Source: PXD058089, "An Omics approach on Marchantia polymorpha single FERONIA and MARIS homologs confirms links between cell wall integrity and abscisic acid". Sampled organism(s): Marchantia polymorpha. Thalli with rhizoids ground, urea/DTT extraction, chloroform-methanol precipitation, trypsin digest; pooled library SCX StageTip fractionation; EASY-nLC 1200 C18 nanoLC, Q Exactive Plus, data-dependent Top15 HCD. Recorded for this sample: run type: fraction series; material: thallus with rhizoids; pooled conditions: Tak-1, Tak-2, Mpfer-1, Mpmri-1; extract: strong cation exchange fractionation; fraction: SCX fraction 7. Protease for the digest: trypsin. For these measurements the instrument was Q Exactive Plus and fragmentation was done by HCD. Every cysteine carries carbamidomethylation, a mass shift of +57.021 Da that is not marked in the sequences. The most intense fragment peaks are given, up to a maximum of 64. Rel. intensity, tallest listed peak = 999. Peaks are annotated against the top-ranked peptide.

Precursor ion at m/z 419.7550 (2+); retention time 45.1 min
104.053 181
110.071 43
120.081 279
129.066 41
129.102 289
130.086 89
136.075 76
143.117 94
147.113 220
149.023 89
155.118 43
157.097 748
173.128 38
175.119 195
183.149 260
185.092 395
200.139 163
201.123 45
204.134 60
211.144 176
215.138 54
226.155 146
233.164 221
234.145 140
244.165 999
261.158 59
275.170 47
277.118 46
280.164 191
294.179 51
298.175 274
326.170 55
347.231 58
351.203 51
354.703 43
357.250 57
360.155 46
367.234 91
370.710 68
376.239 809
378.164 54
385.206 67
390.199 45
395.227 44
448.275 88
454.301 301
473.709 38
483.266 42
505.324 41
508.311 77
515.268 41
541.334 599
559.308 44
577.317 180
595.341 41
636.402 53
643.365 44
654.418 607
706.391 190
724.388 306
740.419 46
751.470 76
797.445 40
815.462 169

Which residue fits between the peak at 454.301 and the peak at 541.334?
The gap amounts to 87.033; the matching residue is serine (S) at residue mass 87.032.

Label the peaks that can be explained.
y(1) at 147.113 | y(2) at 244.165 | y(3) at 357.250 | y(4) at 454.301 | y(5) at 541.334 | y(6) at 654.418 | y(7) at 751.470 | y(7)^2+ at 376.239 | b(2) at 185.092 | b(3) at 298.175 | b(4) at 385.206 | b(6) at 595.341 | y(1)-H2O at 129.102 | y(1)-NH3 at 130.086 | y(2)-H2O at 226.155 | y(6)-H2O at 636.402 | y(7)-H2O^2+ at 367.234 | b(3)-H2O at 280.164 | a(2) at 157.097 | int LS-CO at 173.128 | int PL-CO at 183.149 | int LS at 201.123 | int PL at 211.144 | int PLSP at 395.227 | int PLSPL at 508.311

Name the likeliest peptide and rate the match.
SPLSPLPK
Confidence: confident, 99%

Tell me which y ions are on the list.
y1, y2, y3, y4, y5, y6 and y7.

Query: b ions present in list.
b2, b3, b4 and b6.

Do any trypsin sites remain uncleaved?
No missed cleavages.

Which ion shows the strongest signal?
The ion observed at m/z 244.165 is y(2). It represents the last 2 residues (PK), charge 1+.